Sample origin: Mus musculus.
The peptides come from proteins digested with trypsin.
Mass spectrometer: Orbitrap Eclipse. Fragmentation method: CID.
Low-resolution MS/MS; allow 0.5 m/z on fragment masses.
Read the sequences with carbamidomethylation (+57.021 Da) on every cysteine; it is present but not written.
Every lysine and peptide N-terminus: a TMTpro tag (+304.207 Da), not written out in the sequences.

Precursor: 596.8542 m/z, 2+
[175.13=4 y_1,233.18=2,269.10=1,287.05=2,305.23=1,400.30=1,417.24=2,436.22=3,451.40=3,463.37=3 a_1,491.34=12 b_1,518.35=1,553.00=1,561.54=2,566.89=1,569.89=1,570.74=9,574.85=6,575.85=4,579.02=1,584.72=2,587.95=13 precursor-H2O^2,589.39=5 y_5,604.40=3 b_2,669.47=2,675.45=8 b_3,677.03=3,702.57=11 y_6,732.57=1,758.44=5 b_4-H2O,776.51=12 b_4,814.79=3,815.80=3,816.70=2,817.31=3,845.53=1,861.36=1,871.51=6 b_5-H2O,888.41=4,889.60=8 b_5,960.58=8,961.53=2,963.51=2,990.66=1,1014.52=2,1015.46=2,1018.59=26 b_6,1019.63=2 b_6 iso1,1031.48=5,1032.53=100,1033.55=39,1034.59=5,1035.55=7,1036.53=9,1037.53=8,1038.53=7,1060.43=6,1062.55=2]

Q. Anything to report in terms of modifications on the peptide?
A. None.

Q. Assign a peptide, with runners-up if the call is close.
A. WLATIER
Confidence: almost certain, 99%

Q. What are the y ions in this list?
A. y1, y5 and y6.

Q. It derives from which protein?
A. Collagen alpha-1(IV) chain (Col4a1, P02463), residues 1632 to 1638.

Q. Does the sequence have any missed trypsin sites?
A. Zero.